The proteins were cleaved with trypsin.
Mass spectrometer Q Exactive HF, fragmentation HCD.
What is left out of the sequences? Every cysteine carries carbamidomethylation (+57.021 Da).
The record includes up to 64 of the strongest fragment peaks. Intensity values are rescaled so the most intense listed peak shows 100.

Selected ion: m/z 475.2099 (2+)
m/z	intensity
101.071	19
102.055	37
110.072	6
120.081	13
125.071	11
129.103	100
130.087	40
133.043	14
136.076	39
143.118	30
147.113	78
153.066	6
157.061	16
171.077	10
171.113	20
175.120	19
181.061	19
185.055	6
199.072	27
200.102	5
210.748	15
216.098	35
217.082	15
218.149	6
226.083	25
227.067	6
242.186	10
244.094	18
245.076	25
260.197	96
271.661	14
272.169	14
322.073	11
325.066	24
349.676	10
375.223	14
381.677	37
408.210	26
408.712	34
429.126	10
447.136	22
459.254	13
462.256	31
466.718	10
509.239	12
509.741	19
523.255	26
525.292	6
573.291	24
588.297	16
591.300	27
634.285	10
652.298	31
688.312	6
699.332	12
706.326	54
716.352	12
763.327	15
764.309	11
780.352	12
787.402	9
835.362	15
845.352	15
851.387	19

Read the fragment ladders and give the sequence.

Precursor m/z = 475.2099, charge = 2+, neutral mass = 948.405 Da.

y fragments, read from the C-terminus, starting with one water and one proton (19.018):
y1 147.113: +128.095 = K
y2 260.197: +113.084 = L/I
y3 375.223: +115.026 = D
y4 462.256: +87.033 = S
y5 591.300: +129.044 = E
y6 706.326: +115.026 = D
y7 835.362: +129.036 = E
MH+ exceeds the last y ion by 114.05, corresponding to N

The match is NEDESDIK (calculated mass 948.404 Da). The masses do not tell L from I, so that choice is not read from the ladders.

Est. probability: 99%
Explained peaks: 147.11 [y1], 260.20 [y2], 375.22 [y3], 462.26 [y4], 591.30 [y5], 706.33 [y6], 835.36 [y7], 244.09 [b2], 129.10 [y1-H2O], 130.09 [y1-NH3], 242.19 [y2-H2O], 573.29 [y5-H2O], 688.31 [y6-H2O], 226.08 [b2-H2O], 227.07 [b2-NH3], 216.10 [a2], 447.14 [internal DESD], 102.06 [imm E]